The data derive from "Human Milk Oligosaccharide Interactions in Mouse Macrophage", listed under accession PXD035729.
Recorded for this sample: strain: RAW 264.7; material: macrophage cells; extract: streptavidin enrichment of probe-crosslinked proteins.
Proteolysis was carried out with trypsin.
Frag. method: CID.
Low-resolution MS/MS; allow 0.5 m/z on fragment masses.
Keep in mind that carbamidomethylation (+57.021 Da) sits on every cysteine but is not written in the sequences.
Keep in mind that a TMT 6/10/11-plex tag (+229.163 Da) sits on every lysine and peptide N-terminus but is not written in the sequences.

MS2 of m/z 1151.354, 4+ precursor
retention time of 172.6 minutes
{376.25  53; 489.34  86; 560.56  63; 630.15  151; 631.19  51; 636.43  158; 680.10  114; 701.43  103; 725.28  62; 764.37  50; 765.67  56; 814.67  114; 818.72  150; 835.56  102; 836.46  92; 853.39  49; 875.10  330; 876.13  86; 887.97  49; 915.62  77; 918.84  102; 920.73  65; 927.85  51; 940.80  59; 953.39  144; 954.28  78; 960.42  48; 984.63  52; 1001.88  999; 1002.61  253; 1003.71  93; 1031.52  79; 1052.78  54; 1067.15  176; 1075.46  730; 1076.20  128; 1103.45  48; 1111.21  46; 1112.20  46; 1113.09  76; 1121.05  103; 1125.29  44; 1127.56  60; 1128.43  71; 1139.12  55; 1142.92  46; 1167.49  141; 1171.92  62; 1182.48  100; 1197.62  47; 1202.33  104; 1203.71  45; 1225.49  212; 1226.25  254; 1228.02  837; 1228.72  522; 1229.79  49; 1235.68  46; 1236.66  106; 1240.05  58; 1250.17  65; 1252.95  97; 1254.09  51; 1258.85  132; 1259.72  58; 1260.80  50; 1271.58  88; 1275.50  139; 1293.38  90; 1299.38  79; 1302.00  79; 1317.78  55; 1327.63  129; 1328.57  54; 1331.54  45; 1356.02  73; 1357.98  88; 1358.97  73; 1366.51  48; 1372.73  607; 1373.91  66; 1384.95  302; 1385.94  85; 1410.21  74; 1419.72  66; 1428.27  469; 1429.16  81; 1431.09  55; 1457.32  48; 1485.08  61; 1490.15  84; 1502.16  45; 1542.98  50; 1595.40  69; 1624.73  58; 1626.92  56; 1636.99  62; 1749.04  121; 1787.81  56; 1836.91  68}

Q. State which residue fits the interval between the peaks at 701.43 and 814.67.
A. The gap is 113.24, which matches leucine or isoleucine (L/I), residue mass 113.08.

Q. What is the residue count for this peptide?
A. The peptide is 37 residues long.

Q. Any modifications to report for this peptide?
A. Nope.

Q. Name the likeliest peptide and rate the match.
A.
- NPFLITDEVVDYISGGGFSNVFPRPPYQEEAVAQFLK (99%)

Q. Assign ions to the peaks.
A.
376.25  y1
489.34  y2
560.56  a3
630.15  b9²⁺
636.43  y3
701.43  b4
814.67  b5
818.72  b12²⁺ or y5-NH3
835.56  y5
875.10  y13²⁺ or b13²⁺
915.62  b6
918.84  b14²⁺
953.39  y14²⁺
1001.88  y15²⁺
1002.61  a7
1075.46  y16²⁺
1121.05  b19²⁺
1225.49  y19²⁺
1228.02  b21²⁺
1258.85  b9
1259.72  b9 isotope
1327.63  y21²⁺
1356.02  y22²⁺
1357.98  b10
1358.97  b10 isotope
1749.04  y13 or b13

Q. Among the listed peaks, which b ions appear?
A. b4, b5, b6, b9, b10, b14, b19 and b21.

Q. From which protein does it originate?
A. Tripeptidyl-peptidase 1 (Tpp1, O89023), residues 394 to 430 (shared; other genes: 1).

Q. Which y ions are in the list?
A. y1, y2, y3, y5, y14, y15, y16, y19, y21 and y22.